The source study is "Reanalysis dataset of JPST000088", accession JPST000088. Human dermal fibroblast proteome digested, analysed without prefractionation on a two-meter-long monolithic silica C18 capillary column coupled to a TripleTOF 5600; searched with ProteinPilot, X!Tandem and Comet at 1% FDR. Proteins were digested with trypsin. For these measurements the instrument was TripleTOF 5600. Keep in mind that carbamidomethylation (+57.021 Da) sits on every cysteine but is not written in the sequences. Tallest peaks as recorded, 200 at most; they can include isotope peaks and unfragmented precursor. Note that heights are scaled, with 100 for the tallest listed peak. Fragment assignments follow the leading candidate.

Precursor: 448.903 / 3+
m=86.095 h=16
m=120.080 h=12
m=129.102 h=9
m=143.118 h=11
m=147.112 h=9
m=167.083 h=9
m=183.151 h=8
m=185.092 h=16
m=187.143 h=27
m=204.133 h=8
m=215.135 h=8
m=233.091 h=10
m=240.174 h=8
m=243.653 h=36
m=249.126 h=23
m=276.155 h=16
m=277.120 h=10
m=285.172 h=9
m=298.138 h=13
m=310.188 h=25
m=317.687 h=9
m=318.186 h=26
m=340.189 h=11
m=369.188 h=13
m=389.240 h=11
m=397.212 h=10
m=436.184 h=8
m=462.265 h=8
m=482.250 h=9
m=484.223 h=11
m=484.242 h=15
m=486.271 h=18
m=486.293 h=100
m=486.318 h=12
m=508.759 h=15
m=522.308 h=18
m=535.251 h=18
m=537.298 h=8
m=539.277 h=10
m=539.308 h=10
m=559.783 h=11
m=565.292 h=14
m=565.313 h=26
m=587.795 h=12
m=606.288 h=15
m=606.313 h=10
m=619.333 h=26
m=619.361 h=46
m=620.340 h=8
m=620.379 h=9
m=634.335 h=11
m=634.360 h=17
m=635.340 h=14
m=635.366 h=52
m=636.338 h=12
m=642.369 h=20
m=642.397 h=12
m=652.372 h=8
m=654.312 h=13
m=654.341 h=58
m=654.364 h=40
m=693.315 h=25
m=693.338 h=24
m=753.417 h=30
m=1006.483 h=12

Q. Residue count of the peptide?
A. A total of 13 residues.

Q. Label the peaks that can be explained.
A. 147.112 y1; 276.155 y2; 436.184 y3; 535.251 y4; 606.288 y5; 693.315 y6; 1006.483 y9; 587.795 y11²⁺; 539.277 b6; 652.372 b7; 129.102 y1-H2O; 634.360 b7-H2O; 143.118 a2; 86.095 imm L/I

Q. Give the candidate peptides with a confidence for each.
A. GLAPAEISAVCEK (highly likely)

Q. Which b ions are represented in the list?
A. b6 and b7.

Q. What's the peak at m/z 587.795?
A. What appears at m/z 587.795 is y11²⁺, namely the last 11 residues (APAEISAVCEK), charge 2+.

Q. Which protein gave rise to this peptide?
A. Stimulator of interferon genes protein (STING1, Q86WV6), residues 138 to 150.

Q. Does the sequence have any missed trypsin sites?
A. None present.